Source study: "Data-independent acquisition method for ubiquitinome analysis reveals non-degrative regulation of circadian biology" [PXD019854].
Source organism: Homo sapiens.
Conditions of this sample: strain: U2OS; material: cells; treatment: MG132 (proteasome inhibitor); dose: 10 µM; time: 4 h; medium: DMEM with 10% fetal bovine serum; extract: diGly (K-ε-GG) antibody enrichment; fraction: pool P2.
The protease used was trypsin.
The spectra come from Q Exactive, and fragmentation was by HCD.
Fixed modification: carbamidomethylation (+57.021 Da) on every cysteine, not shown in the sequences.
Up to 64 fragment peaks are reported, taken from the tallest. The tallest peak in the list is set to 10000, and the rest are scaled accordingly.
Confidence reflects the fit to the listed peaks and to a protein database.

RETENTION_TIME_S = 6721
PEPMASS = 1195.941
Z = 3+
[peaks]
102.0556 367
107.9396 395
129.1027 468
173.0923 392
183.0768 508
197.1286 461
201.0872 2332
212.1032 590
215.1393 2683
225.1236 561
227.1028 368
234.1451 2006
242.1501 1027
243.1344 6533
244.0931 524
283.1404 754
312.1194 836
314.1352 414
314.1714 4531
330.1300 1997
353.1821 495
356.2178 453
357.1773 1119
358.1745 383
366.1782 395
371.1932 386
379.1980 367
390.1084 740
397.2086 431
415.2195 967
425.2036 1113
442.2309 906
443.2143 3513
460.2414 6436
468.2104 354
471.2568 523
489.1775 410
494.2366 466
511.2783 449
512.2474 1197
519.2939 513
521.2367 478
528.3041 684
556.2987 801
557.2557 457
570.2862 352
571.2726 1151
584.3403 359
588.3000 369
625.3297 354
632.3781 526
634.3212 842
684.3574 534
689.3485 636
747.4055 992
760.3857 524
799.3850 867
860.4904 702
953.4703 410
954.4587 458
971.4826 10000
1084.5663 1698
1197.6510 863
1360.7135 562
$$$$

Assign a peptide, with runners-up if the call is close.
IEAELQDICNDVLELLDK(+114.04)YLIPNATQPESK
ID confidence: 99%
Other candidates: none

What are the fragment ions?
234.15 y2+ | 460.24 y4+ | 588.30 y5+ | 689.35 y6+ | 760.39 y7+ | 971.48 y9+ | 1084.57 y10+ | 1197.65 y11+ | 1360.71 y12+ | 243.13 b2+ | 314.17 b3+ | 443.21 b4+ | 556.30 b5+ | 684.36 b6+ | 799.39 b7+ | 129.10 y1-H2O+ | 173.09 y3-H2O++ | 442.23 y4-H2O+ | 570.29 y5-H2O+ | 571.27 y5-NH3+ | 953.47 y9-H2O+ | 954.46 y9-NH3+ | 225.12 b2-H2O+ | 425.20 b4-H2O+ | 215.14 a2+ | 415.22 a4+ | 528.30 a5+ | 183.08 EA-H2O internal | 201.09 EA internal | 212.10 PN internal | 227.10 PE internal | 242.15 LQ internal | 244.09 QD internal | 283.14 PNA internal | 312.12 EAE-H2O internal | 314.14 PES internal | 330.13 EAE internal | 353.18 ELQ-H2O internal | 356.22 LEL internal | 357.18 LQD internal | 358.17 DK(+114.04) internal | 371.19 ELQ internal | 390.11 CND internal | 471.26 LDK(+114.04) internal | 489.18 CNDV internal | 512.25 PNATQ internal | 519.29 K(+114.04)YL internal | 521.24 DK(+114.04)Y internal | 584.34 LLDK(+114.04) internal | 632.38 K(+114.04)YLI internal | 634.32 LDK(+114.04)Y internal | 102.06 imm E

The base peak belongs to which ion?
It is y9+ at m/z 971.4826: the last 9 residues (PNATQPESK), charge 1+.